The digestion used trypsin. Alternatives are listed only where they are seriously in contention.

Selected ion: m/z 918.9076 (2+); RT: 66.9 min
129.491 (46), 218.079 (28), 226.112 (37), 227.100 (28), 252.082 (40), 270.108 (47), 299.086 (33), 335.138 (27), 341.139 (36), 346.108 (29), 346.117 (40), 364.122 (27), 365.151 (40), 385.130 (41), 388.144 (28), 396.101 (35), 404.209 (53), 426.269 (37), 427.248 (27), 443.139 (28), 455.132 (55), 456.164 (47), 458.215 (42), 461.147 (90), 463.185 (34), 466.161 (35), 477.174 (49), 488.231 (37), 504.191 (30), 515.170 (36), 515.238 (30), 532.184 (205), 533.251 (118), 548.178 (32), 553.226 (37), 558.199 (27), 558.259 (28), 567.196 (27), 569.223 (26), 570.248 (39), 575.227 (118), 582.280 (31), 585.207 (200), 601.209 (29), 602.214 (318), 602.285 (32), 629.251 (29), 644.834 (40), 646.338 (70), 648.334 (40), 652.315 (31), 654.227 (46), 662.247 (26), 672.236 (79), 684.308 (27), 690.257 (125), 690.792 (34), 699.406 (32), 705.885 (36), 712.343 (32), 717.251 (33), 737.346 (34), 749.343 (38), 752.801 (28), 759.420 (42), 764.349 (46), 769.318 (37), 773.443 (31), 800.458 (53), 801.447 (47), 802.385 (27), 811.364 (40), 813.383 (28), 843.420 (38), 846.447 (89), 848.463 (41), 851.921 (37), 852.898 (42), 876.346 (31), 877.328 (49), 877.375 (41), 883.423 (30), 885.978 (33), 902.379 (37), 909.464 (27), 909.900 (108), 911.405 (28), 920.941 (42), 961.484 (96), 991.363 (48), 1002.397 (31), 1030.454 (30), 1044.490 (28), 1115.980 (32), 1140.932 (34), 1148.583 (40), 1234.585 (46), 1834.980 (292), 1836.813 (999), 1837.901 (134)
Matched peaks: 346.117 -> b_3; 404.209 -> y_4; 443.139 -> b_4-H2O; 461.147 -> b_4; 504.191 -> a_5; 515.238 -> y_5-H2O; 532.184 -> b_5; 533.251 -> y_5; 585.207 -> b_6-H2O; 646.338 -> y_6; 672.236 -> b_7-H2O; 690.257 -> b_7; 737.346 -> y_14-H2O^2; 759.420 -> y_7; 846.447 -> y_8; 876.346 -> b_8; 909.900 -> parent-H2O^2; 961.484 -> y_9; 991.363 -> b_9; 1234.585 -> y_11
Rank 1: SEEDAASWDSLLEAADK, high
Modifications: none
Formula: C77H117N19O33
Calculated mass: 1835.8061 Da
Error: -3.0 ppm
Matched intensity: 26%
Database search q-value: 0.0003
Precursor neutral mass: 1835.801 Da
Residues whose order the peaks leave open: S1-E3, A14-K17